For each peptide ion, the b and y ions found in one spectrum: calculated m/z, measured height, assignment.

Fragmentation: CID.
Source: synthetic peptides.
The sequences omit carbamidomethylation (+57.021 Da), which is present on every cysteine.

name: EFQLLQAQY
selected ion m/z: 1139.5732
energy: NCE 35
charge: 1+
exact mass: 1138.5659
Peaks
405.18,7 (b3)
509.24,17 (y4)
518.26,11 (b4)
622.32,10 (y5)
631.34,33 (b5)
735.40,7 (y6)
759.40,40 (b6)
830.44,94 (b7)
863.46,6 (y7)
958.50,100 (b8)
1010.53,2 (y8)
END

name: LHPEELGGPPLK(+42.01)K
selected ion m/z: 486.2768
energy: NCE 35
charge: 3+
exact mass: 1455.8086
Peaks
147.11,9 (y1)
251.15,4 (b2)
312.71,100 (y5^2+)
317.22,2 (y2)
341.22,39 (y6^2+)
360.19,14 (b6^2+)
369.73,37 (y7^2+)
388.70,13 (b7^2+)
417.21,43 (b8^2+)
426.27,5 (y8^2+)
430.30,4 (y3)
465.74,28 (b9^2+)
477.25,6 (b4)
514.26,2 (b10^2+)
527.36,36 (y4)
570.81,3 (b11^2+)
603.84,10 (y11^2+)
606.29,11 (b5)
624.41,38 (y5)
655.86,88 (b12^2+)
681.43,12 (y6)
719.37,22 (b6)
738.45,16 (y7)
776.39,18 (b7)
833.42,38 (b8)
END

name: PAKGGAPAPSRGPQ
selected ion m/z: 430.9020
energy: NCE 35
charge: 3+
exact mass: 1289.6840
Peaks
169.10,1 (b2)
290.17,9 (b7^2+)
297.19,1 (b3)
301.15,1 (y3)
321.17,100 (y6^2+)
325.68,65 (b8^2+)
354.21,1 (b4)
374.21,3 (b9^2+)
405.22,8 (y8^2+)
457.25,1 (y4)
482.27,8 (b6)
495.78,3 (b11^2+)
524.29,3 (b12^2+)
544.28,6 (y5)
561.80,1 (y12^2+)
572.81,2 (b13^2+)
597.32,2 (y13^2+)
641.34,49 (y6)
650.36,32 (b8)
712.37,2 (y7)
END

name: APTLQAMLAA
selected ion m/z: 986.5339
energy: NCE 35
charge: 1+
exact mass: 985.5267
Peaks
511.29,6 (b5)
582.32,9 (b6)
604.31,1 (y6)
713.37,17 (b7)
717.40,1 (y7)
826.45,63 (b8)
897.49,100 (b9)
915.50,2 (y9)
END

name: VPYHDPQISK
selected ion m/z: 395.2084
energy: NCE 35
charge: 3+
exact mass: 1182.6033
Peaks
197.13,1 (b2)
286.67,10 (y5^2+)
306.64,5 (b5^2+)
347.23,2 (y3)
412.72,2 (y7^2+)
419.20,1 (b7^2+)
475.29,1 (y4)
494.25,16 (y8^2+)
542.77,100 (y9^2+)
572.34,7 (y5)
612.28,3 (b5)
687.37,1 (y6)
824.43,1 (y7)
END

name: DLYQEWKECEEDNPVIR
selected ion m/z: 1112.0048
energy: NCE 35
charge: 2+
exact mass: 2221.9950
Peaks
387.27,2 (y3)
392.18,4 (b3)
484.32,30 (y4)
486.24,4 (y8^2+)
520.24,3 (b4)
598.37,100 (y5)
626.77,2 (b9^2+)
630.78,2 (y10^2+)
649.28,16 (b5)
694.83,2 (y11^2+)
713.39,21 (y6)
755.81,3 (b11^2+)
787.87,17 (y12^2+)
835.36,15 (b6)
842.44,19 (y7)
852.39,11 (y13^2+)
870.35,2 (b13^2+)
916.42,12 (y14^2+)
918.87,2 (b14^2+)
963.46,3 (b7)
968.41,4 (b15^2+)
971.48,24 (y8)
997.95,27 (y15^2+)
1024.95,2 (b16^2+)
1054.49,67 (y16^2+)
1092.50,30 (b8)
1131.51,48 (y9)
1252.53,5 (b9)
1260.55,80 (y10)
1381.57,9 (b10)
1388.65,54 (y11)
1510.62,6 (b11)
1574.73,37 (y12)
1625.64,46 (b12)
1703.77,8 (y13)
1739.69,13 (b13)
1831.83,2 (y14)
1935.81,5 (b15)
END